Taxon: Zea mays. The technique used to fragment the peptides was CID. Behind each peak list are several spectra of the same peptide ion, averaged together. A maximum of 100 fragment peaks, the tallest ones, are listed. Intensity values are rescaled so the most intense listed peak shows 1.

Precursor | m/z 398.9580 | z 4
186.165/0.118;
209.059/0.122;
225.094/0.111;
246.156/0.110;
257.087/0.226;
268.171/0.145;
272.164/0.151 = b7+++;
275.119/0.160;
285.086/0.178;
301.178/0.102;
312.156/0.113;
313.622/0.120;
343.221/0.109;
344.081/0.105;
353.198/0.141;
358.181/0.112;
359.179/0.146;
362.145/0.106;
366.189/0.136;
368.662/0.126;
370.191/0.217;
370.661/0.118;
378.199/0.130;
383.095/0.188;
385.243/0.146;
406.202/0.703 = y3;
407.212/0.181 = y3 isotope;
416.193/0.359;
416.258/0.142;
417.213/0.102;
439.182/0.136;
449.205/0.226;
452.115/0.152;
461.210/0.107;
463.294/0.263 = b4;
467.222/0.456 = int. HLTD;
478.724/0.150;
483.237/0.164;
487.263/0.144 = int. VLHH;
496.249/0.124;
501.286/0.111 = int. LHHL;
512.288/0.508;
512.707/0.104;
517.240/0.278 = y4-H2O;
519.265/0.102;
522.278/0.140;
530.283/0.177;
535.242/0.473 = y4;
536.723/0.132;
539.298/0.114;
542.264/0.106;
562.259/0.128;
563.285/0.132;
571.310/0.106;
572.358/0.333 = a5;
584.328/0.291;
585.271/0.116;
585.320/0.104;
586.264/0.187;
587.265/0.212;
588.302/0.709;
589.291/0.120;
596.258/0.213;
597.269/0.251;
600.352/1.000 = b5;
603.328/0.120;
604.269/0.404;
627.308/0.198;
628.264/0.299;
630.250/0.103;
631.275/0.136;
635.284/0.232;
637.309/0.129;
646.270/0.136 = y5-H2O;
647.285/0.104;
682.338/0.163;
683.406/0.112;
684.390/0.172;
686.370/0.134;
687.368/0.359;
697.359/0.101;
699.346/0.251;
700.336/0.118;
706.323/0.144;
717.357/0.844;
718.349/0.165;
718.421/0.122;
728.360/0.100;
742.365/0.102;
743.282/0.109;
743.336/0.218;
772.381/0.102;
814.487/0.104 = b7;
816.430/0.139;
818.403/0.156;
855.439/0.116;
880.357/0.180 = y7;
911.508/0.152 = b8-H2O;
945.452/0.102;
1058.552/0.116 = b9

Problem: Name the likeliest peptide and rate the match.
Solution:
1. LVLHHLTDEEC[+57.0215]VK | 99%